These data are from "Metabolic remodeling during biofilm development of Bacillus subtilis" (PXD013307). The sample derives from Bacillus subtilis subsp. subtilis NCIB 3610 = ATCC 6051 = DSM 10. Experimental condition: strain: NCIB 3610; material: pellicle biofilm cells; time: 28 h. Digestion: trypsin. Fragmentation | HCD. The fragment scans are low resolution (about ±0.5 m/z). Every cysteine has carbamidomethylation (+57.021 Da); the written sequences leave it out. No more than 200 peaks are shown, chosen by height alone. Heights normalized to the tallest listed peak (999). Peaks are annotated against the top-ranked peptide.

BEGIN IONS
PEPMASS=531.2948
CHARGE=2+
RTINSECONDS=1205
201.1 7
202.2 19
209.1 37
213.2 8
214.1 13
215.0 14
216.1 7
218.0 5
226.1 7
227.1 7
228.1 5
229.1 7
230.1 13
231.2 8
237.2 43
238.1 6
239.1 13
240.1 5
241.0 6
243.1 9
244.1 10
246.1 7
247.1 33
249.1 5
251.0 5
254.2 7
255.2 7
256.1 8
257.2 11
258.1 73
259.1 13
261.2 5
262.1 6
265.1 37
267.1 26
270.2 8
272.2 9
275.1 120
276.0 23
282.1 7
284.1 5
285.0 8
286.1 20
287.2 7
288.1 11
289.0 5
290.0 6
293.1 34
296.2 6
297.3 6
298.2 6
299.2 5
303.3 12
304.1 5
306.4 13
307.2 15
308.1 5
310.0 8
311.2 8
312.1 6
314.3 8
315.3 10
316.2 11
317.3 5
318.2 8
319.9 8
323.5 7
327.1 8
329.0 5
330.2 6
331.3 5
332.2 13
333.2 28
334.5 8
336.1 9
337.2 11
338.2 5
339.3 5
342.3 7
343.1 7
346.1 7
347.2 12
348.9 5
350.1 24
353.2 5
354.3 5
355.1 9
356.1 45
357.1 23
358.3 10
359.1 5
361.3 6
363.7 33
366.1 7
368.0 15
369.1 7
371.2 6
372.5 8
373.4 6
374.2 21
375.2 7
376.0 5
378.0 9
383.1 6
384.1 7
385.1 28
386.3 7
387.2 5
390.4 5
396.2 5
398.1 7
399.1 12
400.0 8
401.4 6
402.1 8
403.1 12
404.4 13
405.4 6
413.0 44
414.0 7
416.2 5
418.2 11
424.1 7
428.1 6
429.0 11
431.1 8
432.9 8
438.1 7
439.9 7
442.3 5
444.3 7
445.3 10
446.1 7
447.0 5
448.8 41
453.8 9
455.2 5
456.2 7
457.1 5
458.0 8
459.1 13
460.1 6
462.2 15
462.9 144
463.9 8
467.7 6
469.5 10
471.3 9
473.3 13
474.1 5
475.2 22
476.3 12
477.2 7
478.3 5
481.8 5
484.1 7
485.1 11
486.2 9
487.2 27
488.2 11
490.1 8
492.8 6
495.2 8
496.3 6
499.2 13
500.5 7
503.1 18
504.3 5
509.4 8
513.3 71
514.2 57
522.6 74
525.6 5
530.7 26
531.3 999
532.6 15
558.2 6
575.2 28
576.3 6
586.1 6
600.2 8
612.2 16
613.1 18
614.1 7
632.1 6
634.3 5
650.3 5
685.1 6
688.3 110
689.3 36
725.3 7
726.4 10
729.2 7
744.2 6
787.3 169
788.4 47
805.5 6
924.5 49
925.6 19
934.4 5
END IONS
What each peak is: y2 = 246.1 | a2 = 247.1 | b2 = 275.1 | y3 = 333.2 | a3 = 346.1 | b3-H2O = 356.1 | b3 = 374.2 | b3 13C = 375.2 | y4 = 462.2 | y8^2+ = 462.9 | b4 = 487.2 | b4 13C = 488.2 | precursor-H2O^2+ = 522.6 | y5 = 575.2 | y5 13C = 576.3 | y6 = 688.3 | y6 13C = 689.3 | y7 = 787.3 | y8 = 924.5 | y8 13C = 925.6
Candidates, best first:
- HHVLLESAR: very strong, 99%
Modified residues: none
Formula: C46H76N16O13
Calculated monoisotopic mass: 1060.5778 Da
Precursor mass error: -2.6 ppm
Explained intensity: 24%
Cleavages seen: 7 of 8
From protein: Aminodeoxychorismate synthase component 1 (pabB, P28820)
Residues: 31-39
Protein's organism: Bacillus subtilis
Measured neutral mass: 1060.575 Da